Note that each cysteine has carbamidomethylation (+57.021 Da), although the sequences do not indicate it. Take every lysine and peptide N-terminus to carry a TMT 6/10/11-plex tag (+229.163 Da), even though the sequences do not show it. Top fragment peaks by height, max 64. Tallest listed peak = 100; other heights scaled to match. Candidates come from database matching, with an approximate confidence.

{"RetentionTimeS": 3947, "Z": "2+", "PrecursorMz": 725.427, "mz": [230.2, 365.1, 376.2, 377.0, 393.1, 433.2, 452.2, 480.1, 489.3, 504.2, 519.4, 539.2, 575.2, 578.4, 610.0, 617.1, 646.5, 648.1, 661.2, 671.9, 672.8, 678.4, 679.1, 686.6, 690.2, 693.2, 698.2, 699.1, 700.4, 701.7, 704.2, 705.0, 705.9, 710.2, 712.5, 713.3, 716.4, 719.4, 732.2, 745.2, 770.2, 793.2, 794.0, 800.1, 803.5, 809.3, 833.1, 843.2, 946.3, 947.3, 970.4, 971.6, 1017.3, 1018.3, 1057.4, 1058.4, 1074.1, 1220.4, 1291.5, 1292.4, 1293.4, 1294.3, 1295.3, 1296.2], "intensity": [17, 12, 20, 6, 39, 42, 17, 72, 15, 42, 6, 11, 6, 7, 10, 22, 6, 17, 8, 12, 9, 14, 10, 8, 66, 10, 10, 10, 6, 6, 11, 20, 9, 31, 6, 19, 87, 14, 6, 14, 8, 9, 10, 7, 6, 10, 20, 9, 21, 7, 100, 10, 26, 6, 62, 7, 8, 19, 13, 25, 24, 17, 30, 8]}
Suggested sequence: YSPQQLAGK
Match probability: 99%
Mods: only the fixed ones | Formula: C60[13C]8H110N14[15N]2O18 | Backbone bonds with an ion: 7 of 8 | Taxon: Mus musculus | Measured neutral mass: 1448.839 Da | Stretches of unproven order: P3-Q4
Fragment annotation: y1 376.2 | y2 433.2 | y3 504.2 | y4 617.1 | y5 745.2 | y7 970.4 | y8 1057.4 | b1 393.1 | b2 480.1 | b4 705.0 | b5 833.1 | b6 946.3 | b7 1017.3 | b8 1074.1 | a1 365.1 | a2 452.2 | parent-H2O²⁺ 716.4 | b4 13C 705.9 | b6 13C 947.3 | y7 13C 971.6 | b7 13C 1018.3 | y8 13C 1058.4

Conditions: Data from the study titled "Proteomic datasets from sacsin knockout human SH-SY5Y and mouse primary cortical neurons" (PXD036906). Origin (species): Mus musculus. Cleaved with trypsin. Precursors were fragmented using CID. Fragment masses are of low resolution, good to about 0.5 m/z.